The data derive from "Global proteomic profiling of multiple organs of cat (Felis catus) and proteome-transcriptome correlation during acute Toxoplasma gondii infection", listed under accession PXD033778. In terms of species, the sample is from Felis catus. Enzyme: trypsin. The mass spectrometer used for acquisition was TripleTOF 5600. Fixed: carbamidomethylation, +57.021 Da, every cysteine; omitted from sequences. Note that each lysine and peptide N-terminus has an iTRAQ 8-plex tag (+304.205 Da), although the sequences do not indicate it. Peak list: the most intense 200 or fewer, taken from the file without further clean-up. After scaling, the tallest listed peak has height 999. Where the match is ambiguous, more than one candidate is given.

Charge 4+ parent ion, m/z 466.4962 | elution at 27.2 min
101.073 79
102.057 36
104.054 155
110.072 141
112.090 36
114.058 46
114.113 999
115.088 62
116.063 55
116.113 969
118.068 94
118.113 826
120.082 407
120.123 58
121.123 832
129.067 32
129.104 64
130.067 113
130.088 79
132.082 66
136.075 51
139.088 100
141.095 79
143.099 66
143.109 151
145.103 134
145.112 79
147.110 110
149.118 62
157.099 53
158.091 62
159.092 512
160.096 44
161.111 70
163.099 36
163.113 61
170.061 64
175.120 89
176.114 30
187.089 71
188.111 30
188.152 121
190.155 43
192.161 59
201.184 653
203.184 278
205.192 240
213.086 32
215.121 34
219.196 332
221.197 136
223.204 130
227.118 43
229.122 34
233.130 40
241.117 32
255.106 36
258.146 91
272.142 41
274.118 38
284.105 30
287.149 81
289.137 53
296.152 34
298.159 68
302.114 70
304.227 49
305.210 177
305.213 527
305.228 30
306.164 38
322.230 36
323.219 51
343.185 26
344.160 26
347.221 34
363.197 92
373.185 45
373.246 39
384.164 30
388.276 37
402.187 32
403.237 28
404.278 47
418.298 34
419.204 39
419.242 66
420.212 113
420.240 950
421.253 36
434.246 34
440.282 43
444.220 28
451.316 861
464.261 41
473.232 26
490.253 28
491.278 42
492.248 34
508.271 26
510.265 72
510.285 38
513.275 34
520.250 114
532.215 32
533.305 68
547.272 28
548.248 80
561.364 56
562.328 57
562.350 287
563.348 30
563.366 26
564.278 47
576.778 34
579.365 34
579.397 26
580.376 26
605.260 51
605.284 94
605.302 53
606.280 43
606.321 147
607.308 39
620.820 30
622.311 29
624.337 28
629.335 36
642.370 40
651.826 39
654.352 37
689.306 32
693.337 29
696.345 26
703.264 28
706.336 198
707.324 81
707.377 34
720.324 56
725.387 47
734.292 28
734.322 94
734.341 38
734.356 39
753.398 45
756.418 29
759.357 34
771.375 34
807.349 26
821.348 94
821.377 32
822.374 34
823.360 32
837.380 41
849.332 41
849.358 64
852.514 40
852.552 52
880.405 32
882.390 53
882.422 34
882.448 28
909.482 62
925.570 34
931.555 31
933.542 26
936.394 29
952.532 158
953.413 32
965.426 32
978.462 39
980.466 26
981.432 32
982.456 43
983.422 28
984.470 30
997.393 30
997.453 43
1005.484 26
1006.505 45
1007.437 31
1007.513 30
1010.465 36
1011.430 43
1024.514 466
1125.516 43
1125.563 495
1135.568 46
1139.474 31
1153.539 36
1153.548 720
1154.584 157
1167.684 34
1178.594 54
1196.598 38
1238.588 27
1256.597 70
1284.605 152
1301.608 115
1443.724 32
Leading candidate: DWFRDEMQK
Posterior probability: 0.99
Formula: C69[13C]14H127N21[15N]2O23S
Matched intensity: 44%
Backbone bonds with an ion: 8 of 8
Source protein: Eukaryotic translation initiation factor 5B (EIF5B, A0ABI7W3M4)
Position in protein: 1195-1203
Observed mass: 1861.956 Da
Fragment ions: 451.316 y1+ | 629.335 y7++ | 1443.724 y8+ | 420.240 b1+ | 606.321 b2+ | 753.398 b3+ | 909.482 b4+ | 1024.514 b5+ | 1153.548 b6+ | 1284.605 b7+ | 561.364 y2-H2O+ | 562.350 y2-NH3+ | 620.820 y7-NH3++ | 1006.505 b5-H2O+ | 1135.568 b6-H2O+ | 725.387 a3+ | 1125.563 a6+ | 1256.597 a7+ | 419.204 int FRD | 490.253 int WFR | 532.215 int RDEM | 548.248 int FRDE | 605.284 int WFRD | 104.054 imm M | 159.092 imm W | 305.213 whole tag | 114.113 reporter | 116.113 reporter | 118.113 reporter | 120.123 reporter | 160.096 imm W iso1 | 563.348 y2-NH3+ iso1 | 1007.513 b5-H2O+ iso1